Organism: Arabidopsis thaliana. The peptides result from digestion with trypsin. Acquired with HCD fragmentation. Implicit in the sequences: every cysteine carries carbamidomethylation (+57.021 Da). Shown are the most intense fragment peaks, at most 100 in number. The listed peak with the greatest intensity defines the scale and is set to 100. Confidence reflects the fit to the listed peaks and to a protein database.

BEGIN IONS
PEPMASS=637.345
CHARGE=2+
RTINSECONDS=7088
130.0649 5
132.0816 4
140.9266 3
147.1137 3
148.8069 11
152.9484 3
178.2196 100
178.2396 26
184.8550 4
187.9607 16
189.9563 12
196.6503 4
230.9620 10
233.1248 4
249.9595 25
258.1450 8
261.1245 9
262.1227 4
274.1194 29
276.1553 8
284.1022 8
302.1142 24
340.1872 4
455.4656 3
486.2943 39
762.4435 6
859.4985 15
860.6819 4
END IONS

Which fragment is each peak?
y1 147.11, y2-H2O 258.15, a2 274.12, y2 276.16, b2-H2O 284.10, b2 302.11, internal PIE 340.19, y4 486.29, y6 762.44, y7 859.50

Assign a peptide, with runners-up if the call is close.
DWLPYIPIEK, probability 99%

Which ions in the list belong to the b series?
b2.

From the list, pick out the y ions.
y1, y2, y4, y6 and y7.

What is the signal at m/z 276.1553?
Ion: y2. m/z: 276.1553. Corresponds to the last 2 residues (EK), charge 1+.